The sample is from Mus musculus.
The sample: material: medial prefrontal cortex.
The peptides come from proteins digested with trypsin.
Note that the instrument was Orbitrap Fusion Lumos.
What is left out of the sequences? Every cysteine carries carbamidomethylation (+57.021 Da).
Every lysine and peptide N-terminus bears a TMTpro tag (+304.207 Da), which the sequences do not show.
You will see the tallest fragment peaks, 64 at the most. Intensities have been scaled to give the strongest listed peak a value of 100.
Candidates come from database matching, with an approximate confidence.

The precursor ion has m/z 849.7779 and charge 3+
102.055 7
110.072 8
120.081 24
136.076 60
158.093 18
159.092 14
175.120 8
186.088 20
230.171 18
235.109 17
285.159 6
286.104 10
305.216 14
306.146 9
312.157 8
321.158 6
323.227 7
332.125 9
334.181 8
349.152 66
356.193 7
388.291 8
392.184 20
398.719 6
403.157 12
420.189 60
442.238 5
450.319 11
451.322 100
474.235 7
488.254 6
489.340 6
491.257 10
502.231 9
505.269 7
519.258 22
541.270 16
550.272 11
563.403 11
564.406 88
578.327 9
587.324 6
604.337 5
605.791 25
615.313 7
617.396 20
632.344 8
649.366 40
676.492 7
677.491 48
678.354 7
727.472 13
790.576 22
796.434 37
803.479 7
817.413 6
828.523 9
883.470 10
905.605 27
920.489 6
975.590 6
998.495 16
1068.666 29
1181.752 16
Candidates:
  SWAFSDTEAAMAFTYLK	99%
Mods: only the fixed ones
Elemental formula: C106[13C]14H177N21[15N]4O33S
Theoretical neutral mass: 2546.3012 Da
Precursor mass error: +4.2 ppm
Share of listed intensity explained: 40%
Bond coverage: 10 of 16
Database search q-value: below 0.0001
Protein match: tRNA (34-2'-O)-methyltransferase regulator WDR6 (Wdr6, Q99ME2)
Protein positions: 659-675
Observed mass: 2546.312 Da
Fragment ions:
102.055 7 imm. E
110.072 8 unassigned
120.081 24 imm. F
136.076 60 imm. Y
158.093 18 unassigned
159.092 14 imm. W
175.120 8 unassigned
186.088 20 unassigned
230.171 18 unassigned
235.109 17 unassigned
285.159 6 unassigned
286.104 10 unassigned
305.216 14 whole tag
306.146 9 AFS internal
312.157 8 unassigned
321.158 6 unassigned
323.227 7 unassigned
332.125 9 unassigned
334.181 8 unassigned
349.152 66 unassigned
356.193 7 unassigned
388.291 8 unassigned
392.184 20 unassigned
398.719 6 unassigned
403.157 12 unassigned
420.189 60 unassigned
442.238 5 unassigned
450.319 11 unassigned
451.322 100 y1
474.235 7 unassigned
488.254 6 unassigned
489.340 6 unassigned
491.257 10 unassigned
502.231 9 unassigned
505.269 7 unassigned
519.258 22 unassigned
541.270 16 unassigned
550.272 11 unassigned
563.403 11 unassigned
564.406 88 y2
578.327 9 b2
587.324 6 unassigned
604.337 5 unassigned
605.791 25 unassigned
615.313 7 unassigned
617.396 20 unassigned
632.344 8 unassigned
649.366 40 b3
676.492 7 unassigned
677.491 48 unassigned
678.354 7 unassigned
727.472 13 y3
790.576 22 unassigned
796.434 37 b4
803.479 7 unassigned
817.413 6 unassigned
828.523 9 y4
883.470 10 b5
905.605 27 unassigned
920.489 6 unassigned
975.590 6 y5
998.495 16 b6
1068.666 29 unassigned
1181.752 16 unassigned